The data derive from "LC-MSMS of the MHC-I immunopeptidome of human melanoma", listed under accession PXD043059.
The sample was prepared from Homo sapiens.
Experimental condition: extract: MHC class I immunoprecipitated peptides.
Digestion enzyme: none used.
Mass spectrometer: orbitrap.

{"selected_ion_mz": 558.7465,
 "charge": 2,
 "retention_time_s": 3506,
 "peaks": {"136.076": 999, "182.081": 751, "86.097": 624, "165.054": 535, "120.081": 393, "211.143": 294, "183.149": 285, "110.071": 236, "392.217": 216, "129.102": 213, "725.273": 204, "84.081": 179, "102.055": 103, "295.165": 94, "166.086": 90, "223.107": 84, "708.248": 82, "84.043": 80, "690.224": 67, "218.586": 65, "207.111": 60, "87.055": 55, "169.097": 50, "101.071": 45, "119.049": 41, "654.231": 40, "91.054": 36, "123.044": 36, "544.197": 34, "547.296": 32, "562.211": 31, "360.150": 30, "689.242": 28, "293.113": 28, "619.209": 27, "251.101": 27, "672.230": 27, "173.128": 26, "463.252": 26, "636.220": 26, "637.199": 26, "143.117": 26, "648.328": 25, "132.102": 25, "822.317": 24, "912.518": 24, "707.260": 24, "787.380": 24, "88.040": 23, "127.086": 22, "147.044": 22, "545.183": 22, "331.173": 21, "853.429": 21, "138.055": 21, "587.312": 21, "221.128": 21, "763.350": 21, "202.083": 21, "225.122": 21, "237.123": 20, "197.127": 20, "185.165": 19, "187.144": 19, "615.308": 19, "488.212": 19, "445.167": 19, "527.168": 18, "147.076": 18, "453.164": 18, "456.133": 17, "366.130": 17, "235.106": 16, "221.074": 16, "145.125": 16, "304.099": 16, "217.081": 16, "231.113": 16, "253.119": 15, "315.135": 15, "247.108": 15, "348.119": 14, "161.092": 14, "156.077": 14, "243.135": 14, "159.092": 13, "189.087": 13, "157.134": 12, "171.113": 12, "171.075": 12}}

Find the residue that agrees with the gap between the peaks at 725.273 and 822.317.
The distance between the peaks is 97.044, which fits the residue mass of proline (P), 97.053.

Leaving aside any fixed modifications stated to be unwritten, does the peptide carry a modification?
No modification to report.

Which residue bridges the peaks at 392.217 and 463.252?
A difference of 71.035 is observed; it matches alanine (A), residue mass 71.037.

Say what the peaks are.
immonium L/I at 86.097; immonium N at 87.055; immonium D at 88.040; immonium Y at 136.076; AP internal at 169.097; y1 at 182.081; PL-CO internal at 183.149; SN internal at 202.083; PL internal at 211.143; a2 at 223.107; b2 at 251.101; y2 at 295.165; b3-H2O at 348.119; SSNA internal at 360.150; b3 at 366.130; y3 at 392.217; b4 at 453.164; y4 at 463.252; b6-H2O at 636.220; b6-NH3 at 637.199; b6 at 654.231; b7-H2O at 707.260; b7-NH3 at 708.248; b7 at 725.273; b8 at 822.317

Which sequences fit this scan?
YSDSSNAPLY
Confidence: secure

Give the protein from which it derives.
V-type proton ATPase 116 kDa subunit a 4 (ATP6V0A4, Q9HBG4), residues 624 to 633.

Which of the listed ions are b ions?
b2, b3, b4, b6, b7 and b8.

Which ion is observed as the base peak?
m/z 136.076 is identified as immonium Y, representing the immonium ion of tyrosine.